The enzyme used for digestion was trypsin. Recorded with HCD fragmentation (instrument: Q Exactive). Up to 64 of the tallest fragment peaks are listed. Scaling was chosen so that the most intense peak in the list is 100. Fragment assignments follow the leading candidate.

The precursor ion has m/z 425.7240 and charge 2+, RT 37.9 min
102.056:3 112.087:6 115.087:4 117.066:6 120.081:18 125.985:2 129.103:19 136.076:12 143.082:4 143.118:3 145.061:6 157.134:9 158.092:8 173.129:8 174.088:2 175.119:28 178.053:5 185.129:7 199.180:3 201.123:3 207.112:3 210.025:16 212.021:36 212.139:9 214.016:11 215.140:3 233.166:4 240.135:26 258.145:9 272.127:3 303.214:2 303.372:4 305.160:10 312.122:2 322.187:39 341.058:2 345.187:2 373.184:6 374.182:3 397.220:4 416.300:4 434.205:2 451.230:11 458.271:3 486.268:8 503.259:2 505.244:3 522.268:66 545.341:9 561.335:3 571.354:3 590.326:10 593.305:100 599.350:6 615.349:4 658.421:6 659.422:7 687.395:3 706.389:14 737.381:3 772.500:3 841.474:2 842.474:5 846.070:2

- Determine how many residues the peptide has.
  Number of residues: 8.

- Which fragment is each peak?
  175.119: y1 +R
322.187: y2 +F
451.230: y3 +E
522.268: y4 +A
593.305: y5 +A
706.389: y6 +L
145.061: b2 +GS
258.145: b3 +L
158.092: y1-NH3
305.160: y2-NH3
434.205: y3-NH3
505.244: y4-NH3
345.187: y6-NH3++
240.135: b3-H2O
117.066: a2
115.087: internal-AA-CO
143.082: internal-AA
157.134: internal-LA-CO
173.129: internal-SL-CO
185.129: internal-LA
201.123: internal-SL
102.056: E immonium
112.087: R-NH3 immonium
120.081: F immonium

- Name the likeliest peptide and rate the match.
  GSLAAEFR [near certain]

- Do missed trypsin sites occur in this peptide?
  No missed cleavages.

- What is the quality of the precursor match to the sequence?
  Error -1.2 ppm vs. calculated m/z 425.7245.

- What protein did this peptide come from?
  Signal transducer and activator of transcription 1-alpha/beta (STAT1, P42224), residues 398 to 405.